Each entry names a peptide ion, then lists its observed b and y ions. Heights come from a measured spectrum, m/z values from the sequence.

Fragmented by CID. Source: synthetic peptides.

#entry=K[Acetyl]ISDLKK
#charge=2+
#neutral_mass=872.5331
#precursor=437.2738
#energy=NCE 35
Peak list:
147.113; I=110 (y1)
243.632; I=20 (b4++)
275.208; I=50 (y2)
284.197; I=230 (b2)
300.174; I=20 (b5++)
352.221; I=20 (y6++)
364.221; I=20 (b6++)
371.229; I=90 (b3)
388.292; I=290 (y3)
486.256; I=240 (b4)
503.319; I=60 (y4)
590.351; I=1000 (y5)
599.340; I=140 (b5)
703.435; I=90 (y6)
727.435; I=70 (b6)

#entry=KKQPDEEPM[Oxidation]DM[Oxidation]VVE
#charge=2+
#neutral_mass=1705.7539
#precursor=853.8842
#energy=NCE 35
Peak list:
346.197; I=51 (y3)
385.256; I=51 (b3)
493.233; I=68 (y4)
597.336; I=102 (b5)
607.772; I=34 (b10++)
608.260; I=34 (y5)
681.289; I=68 (b11++)
726.378; I=136 (b6)
730.823; I=407 (b12++)
780.358; I=1000 (b13++)
789.837; I=186 (y13++)
981.390; I=51 (y8)
1099.509; I=34 (b9)
1110.433; I=34 (y9)
1214.536; I=186 (b10)
1322.513; I=102 (y11)
1450.571; I=17 (y12)

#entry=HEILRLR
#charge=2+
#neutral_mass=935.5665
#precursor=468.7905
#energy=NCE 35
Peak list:
175.119; I=450 (y1)
267.109; I=910 (b2)
279.198; I=10 (y4++)
288.203; I=200 (y2)
325.193; I=50 (b5++)
335.740; I=850 (y5++)
380.193; I=190 (b3)
381.735; I=90 (b6++)
400.261; I=380 (y6++)
444.304; I=130 (y3)
493.277; I=90 (b4)
557.388; I=370 (y4)
649.378; I=310 (b5)
670.472; I=1000 (y5)
762.462; I=490 (b6)
799.515; I=340 (y6)

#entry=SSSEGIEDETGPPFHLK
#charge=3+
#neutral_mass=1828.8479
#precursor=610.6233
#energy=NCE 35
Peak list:
369.719; I=32 (y6++)
391.146; I=22 (b4)
398.229; I=32 (y7++)
448.753; I=43 (y8++)
513.274; I=32 (y9++)
561.251; I=22 (b6)
570.788; I=43 (y10++)
635.309; I=86 (y11++)
641.377; I=11 (y5)
691.851; I=107 (y12++)
720.362; I=451 (y13++)
738.430; I=43 (y6)
784.883; I=194 (y14++)
785.836; I=54 (b15++)
795.451; I=32 (y7)
828.399; I=1000 (y15++)
842.378; I=11 (b16++)
871.915; I=43 (y16++)